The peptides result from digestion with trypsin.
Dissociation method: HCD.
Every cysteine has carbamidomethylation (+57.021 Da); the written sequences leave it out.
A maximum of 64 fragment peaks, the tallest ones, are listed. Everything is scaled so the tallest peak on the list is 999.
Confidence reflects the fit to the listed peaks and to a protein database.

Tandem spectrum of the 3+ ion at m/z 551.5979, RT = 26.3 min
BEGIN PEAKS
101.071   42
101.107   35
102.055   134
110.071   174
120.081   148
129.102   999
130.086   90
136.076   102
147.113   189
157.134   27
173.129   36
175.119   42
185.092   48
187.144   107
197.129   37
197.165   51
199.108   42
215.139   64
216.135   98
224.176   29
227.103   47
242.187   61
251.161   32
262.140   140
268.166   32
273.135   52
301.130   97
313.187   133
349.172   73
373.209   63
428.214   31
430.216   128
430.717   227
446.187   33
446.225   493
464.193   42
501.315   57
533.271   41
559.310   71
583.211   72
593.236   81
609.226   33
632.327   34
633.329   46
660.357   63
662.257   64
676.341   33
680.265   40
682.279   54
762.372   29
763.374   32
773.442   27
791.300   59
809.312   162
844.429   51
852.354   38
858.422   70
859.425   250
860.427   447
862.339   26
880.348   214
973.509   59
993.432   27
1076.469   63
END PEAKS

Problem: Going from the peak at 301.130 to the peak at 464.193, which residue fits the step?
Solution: Observed difference: 163.063. Matching residue: tyrosine (Y). Residue mass: 163.063.

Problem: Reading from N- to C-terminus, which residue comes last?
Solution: Aspartate, symbol D.

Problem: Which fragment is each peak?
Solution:
262.140	y2 +KD
349.172	y3 +S
446.225	y4 +P
559.310	y5 +I
660.357	y6 +T
773.442	y7 +L
301.130	b2 +HY
464.193	b3 +Y
593.236	b4 +E
680.265	b5 +S
809.312	b6 +E
880.348	b7 +A
993.432	b8 +L
428.214	y4-H2O
446.187	b3-H2O
662.257	b5-H2O
791.300	b6-H2O
862.339	b7-H2O
1076.469	b9-H2O
273.135	a2
852.354	a7
313.187	PSK internal
101.107	imm. K
102.055	imm. E
110.071	imm. H
136.076	imm. Y

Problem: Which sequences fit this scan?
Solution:
* HYYESEALTIPSKD	99%

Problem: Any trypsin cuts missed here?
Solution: 1 skipped, after K13.

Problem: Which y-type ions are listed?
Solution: y2, y3, y4, y5, y6 and y7.

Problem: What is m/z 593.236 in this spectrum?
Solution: It is b4 at m/z 593.236: the first 4 residues (HYYE), charge 1+.